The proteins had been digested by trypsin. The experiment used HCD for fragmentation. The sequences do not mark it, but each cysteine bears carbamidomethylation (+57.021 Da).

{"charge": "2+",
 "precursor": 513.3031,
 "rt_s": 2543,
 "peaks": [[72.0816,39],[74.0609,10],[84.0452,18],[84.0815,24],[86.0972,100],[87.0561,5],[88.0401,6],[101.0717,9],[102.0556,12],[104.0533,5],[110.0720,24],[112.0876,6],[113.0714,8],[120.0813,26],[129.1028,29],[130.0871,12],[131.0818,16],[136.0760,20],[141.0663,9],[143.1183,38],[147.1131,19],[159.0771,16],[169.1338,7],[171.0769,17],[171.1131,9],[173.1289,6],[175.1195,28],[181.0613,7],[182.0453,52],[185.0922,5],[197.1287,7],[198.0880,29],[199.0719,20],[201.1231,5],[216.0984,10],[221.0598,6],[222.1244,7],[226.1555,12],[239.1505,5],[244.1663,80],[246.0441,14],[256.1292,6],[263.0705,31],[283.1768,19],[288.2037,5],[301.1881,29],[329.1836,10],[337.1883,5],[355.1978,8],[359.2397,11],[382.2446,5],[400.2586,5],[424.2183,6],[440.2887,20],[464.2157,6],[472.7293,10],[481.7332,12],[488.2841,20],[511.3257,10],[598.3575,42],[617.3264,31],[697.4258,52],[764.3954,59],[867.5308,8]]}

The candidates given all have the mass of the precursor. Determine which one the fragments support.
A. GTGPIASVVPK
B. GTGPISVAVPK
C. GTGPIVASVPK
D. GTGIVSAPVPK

GTGIVSAPVPK, choice D. Matches among the b and y ions: 5 for A, 5 for B, 5 for C and 10 for D.

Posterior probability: 99%
Peak annotations:
147.1131	y1
244.1663	y2
440.2887	y4
511.3257	y5
598.3575	y6
697.4258	y7
867.5308	y9
159.0771	b2
216.0984	b3
329.1836	b4
129.1028	y1-18
130.0871	y1-17
226.1555	y2-18
141.0663	b2-18
198.0880	b3-18
131.0818	a2
301.1881	a4
256.1292	internal SAP
355.1978	internal VSAP
72.0816	imm V
74.0609	imm T
84.0815	imm K-17
86.0972	imm L/I
Likely co-fragmented peptide: DM[Oxidation]FEEALR (2+), giving y1 175.1195, b2 263.0705, y2 288.2037, y3 359.2397, y4 488.2841, y5 617.3264, y6 764.3954